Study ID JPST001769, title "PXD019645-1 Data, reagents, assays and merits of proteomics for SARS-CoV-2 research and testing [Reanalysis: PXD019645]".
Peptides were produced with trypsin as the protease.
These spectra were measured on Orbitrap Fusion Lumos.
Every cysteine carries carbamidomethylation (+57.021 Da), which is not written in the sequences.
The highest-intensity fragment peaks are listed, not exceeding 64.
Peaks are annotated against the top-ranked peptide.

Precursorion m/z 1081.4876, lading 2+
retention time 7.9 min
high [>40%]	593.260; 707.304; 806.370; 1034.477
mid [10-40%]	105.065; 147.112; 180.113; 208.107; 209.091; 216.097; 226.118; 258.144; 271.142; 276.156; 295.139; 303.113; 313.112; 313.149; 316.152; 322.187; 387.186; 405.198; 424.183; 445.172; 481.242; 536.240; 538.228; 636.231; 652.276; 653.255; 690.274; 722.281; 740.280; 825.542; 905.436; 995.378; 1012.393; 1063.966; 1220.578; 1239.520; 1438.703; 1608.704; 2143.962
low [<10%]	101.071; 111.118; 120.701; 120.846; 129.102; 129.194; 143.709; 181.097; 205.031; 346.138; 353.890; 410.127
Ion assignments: 707.304 (y6), 806.370 (y7), 593.260 (y5), 1034.477 (y9), 905.436 (y8), 1239.520 (b12-H2O), 216.097 (internal-SQ), 653.255 (b6-NH3), 258.144 (y2-H2O), 387.186 (y3-H2O), 208.107 (b2-H2O), 538.228 (b5-NH3), 276.156 (y2), 209.091 (b2-NH3), 690.274 (y6-NH3), 313.149 (b3), 1220.578 (y11), 424.183 (b4-NH3), 295.139 (b3-H2O), 147.112 (y1), 271.142 (internal-VNG), 405.198 (y3), 740.280 (b7-NH3), 652.276 (b6-H2O), 316.152 (internal-SVE), 226.118 (b2), 1012.393 (b10-NH3), 1608.704 (b16-H2O), 303.113 (internal-NGM), 536.240 (y4), 101.071 (a1), 129.102 (y1-H2O)
Sequences that fit:
1. QPSQNDSANSVEVVNGMEEK [confident]
Modifications: none
Elemental formula: C86H140N26O37S
Matched intensity: 75%
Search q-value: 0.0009